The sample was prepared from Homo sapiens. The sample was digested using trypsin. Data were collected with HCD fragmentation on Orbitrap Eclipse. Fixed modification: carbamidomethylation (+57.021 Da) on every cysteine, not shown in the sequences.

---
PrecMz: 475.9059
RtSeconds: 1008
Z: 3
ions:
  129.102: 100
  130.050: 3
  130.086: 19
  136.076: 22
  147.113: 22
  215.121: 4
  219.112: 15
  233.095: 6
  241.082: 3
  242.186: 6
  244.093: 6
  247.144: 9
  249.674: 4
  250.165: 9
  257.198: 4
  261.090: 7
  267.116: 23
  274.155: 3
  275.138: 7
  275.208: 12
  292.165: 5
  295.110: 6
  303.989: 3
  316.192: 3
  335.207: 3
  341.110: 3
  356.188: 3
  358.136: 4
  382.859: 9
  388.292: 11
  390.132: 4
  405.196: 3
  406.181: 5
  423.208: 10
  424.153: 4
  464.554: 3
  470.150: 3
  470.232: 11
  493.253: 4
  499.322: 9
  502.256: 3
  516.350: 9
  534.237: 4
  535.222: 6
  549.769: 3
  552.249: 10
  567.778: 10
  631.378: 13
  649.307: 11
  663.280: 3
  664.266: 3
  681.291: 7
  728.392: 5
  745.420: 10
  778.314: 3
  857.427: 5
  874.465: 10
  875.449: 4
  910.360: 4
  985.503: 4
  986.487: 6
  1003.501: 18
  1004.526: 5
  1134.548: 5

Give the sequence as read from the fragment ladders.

The precursor ion (m/z 475.9059, charge 3+) has a neutral mass of 1424.696 Da.

y series, read from the C-terminus, beginning at water plus a proton (19.018):
y1 147.113: +128.095 = K
y2 275.208: +128.095 = K
y3 388.292: +113.084 = L/I
y4 516.350: +128.058 = Q
y5 631.378: +115.028 = D
y6 745.420: +114.042 = N
y7 874.465: +129.045 = E
y8 1003.501: +129.036 = E
y9 1134.548: +131.047 = M
Remainder from the last y ion to MH+: 291.16 = maybe K + Y; order not shown

b ions: N-terminus first, starting mass one proton (1.007):
b2 292.165: +291.158 = maybe K + Y; order not shown
b3 423.208: +131.043 = M
b4 552.249: +129.041 = E
b5 681.291: +129.042 = E
b7 910.360: +229.069 = maybe D + N; order not shown

So far the sequence reads [291.158]MEENDQLKK, with masses in place of the unread parts. L stands for leucine or isoleucine, which have the same mass.

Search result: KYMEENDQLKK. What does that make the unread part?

291.158: KY, 291.158 by calculation
The whole peptide comes to 1424.697 Da, against 1424.696 measured.

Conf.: 0.99
Assignments: 129.10 = y1-H2O+, 130.09 = y1-NH3+, 136.08 = immonium Y, 147.11 = y1+, 233.10 = int(ME-CO), 242.19 = int(LK), 244.09 = int(EN), 250.17 = y4-NH3++, 257.20 = y2-H2O+, 261.09 = int(ME), 267.12 = int(YM-CO), 274.16 = b2-H2O+, 275.14 = b2-NH3+, 275.21 = y2+, 292.17 = b2+, 295.11 = int(YM), 316.19 = y5++, 358.14 = int(NDQ), 388.29 = y3+, 390.13 = int(MEE), 405.20 = b3-H2O+, 406.18 = b3-NH3+, 423.21 = b3+, 424.15 = int(YME), 470.23 = precursor-NH3+++, 493.25 = y8-H2O++, 499.32 = y4-NH3+, 502.26 = y8++, 516.35 = y4+, 534.24 = b4-H2O+, 535.22 = b4-NH3+, 552.25 = b4+, 567.78 = y9++, 631.38 = y5+, 649.31 = y10++, 663.28 = b5-H2O+, 664.27 = b5-NH3+, 681.29 = b5+, 728.39 = y6-NH3+, 745.42 = y6+, 778.31 = b6-NH3+, 874.47 = y7+, 910.36 = b7+, 985.50 = y8-H2O+, 986.49 = y8-NH3+, 1003.50 = y8+, 1134.55 = y9+